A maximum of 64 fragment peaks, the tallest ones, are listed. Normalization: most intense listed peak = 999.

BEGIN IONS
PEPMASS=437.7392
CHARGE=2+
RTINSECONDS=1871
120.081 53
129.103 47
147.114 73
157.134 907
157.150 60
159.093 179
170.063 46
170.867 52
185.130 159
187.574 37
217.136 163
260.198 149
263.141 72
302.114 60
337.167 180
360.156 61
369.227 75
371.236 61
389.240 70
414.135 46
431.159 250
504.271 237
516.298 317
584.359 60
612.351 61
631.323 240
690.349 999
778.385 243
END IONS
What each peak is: 147.114 y(1)+, 260.198 y(2)+, 389.240 y(3)+, 504.271 y(4)+, 690.349 y(5)+, 185.130 b(2)+, 129.103 y(1)-H2O+, 371.236 y(3)-H2O+, 337.167 y(5)-NH3++, 157.134 a(2)+, 302.114 int WD, 431.159 int WDE, 159.093 imm. W
What it could be:
1. ALWDEIK, probability 0.99
Elemental formula: C41H63N9O12
Monoisotopic mass: 873.4596 Da
Precursor mass error: +4.8 ppm
Bond coverage: 5 of 6
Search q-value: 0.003
Source protein: (4Fe-4S)-binding protein (GFC01_16710, A0A6N7IWK0)
Protein positions: 276-282
Precursor neutral mass: 873.464 Da
Cleavage: one end was not made by the enzyme

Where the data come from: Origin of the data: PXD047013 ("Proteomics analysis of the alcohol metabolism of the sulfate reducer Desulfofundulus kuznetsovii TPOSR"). Material from Desulfofundulus sp. TPOSR was analysed. The sample: strain: TPOSR (DSM 110707); genome: GCF_011393055.1; material: cells; time: mid-exponential phase. Proteins were subjected to digestion with trypsin. Fragmentation by HCD; spectra measured on Orbitrap Exploris 480.